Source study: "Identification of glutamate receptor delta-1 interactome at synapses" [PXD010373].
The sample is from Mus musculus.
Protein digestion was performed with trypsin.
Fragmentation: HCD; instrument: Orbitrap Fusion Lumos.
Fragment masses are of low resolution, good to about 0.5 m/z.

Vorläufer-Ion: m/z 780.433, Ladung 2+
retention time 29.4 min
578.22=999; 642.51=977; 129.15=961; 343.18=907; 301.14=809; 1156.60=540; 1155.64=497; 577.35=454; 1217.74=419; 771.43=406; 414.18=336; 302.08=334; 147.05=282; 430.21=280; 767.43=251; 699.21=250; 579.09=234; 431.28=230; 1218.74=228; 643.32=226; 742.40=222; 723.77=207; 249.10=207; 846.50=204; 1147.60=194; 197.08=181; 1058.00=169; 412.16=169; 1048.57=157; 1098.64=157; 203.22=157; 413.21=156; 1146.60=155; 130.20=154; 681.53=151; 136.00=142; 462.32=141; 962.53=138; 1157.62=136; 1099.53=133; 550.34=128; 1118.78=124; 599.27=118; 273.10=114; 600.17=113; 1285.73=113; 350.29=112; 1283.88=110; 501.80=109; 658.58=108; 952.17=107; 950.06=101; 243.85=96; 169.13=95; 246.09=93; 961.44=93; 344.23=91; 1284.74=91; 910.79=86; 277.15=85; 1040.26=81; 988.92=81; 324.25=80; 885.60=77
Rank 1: YLKGHDSVFVAPVK
Conf.: 0.99
Modifications: none | Molecular formula: C74H114N18O19 | Matched intensity: 50% | Protein: Microtubule-associated protein 6 (Map6, Q7TSJ2) | Organism: Mus musculus | Order taken from the database: Y1-L2, S7-V10
Fragment annotation: y1-H2O (129.15); y1 (147.05); y2 (246.09); a2 (249.10); b2 (277.15); y3 (343.18); y4 (414.18); b4 (462.32); y11²⁺ (578.22); b5 (599.27); y12²⁺ (642.51); y7-NH3 (742.40); precursor-H2O²⁺ (771.43); y8 (846.50); y9 (961.44); y10 (1098.64); y10+i (1099.53); b10 (1146.60); y11 (1155.64); b11 (1217.74); b11+i (1218.74)